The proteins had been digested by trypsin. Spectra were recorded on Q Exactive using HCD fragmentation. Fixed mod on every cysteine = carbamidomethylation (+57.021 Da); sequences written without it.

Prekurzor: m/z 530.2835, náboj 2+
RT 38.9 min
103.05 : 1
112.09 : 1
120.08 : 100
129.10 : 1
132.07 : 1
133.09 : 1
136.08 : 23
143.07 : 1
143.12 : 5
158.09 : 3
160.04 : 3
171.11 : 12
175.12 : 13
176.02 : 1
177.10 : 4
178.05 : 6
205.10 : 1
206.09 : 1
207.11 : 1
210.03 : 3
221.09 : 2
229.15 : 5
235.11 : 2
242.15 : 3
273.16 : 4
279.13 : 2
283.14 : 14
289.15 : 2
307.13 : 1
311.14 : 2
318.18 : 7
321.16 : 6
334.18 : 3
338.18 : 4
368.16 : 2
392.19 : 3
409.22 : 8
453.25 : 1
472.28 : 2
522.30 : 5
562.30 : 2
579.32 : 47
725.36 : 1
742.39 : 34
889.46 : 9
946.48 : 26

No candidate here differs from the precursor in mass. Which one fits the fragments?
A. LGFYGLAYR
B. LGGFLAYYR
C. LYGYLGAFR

Final answer: A, LGFYGLAYR. Ion types: b and y; matched: 10 for A, 5 for B and 3 for C.

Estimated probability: 0.99
Interpreted peaks: 112.09 (R-NH3 immonium) | 120.08 (F immonium) | 136.08 (Y immonium) | 143.12 (a2) | 158.09 (y1-NH3) | 171.11 (b2) | 175.12 (y1) | 177.10 (GF-CO internal) | 205.10 (GF internal) | 207.11 (AY-CO internal) | 221.09 (YG internal) | 235.11 (AY internal) | 242.15 (GLA internal) | 283.14 (FY-CO internal) | 311.14 (FY internal) | 318.18 (b3) | 321.16 (y2-NH3) | 334.18 (YGL internal) | 338.18 (y2) | 368.16 (GFY internal) | 392.19 (y3-NH3) | 409.22 (y3) | 522.30 (y4) | 562.30 (y5-NH3) | 579.32 (y5) | 725.36 (y6-NH3) | 742.39 (y6) | 889.46 (y7) | 946.48 (y8)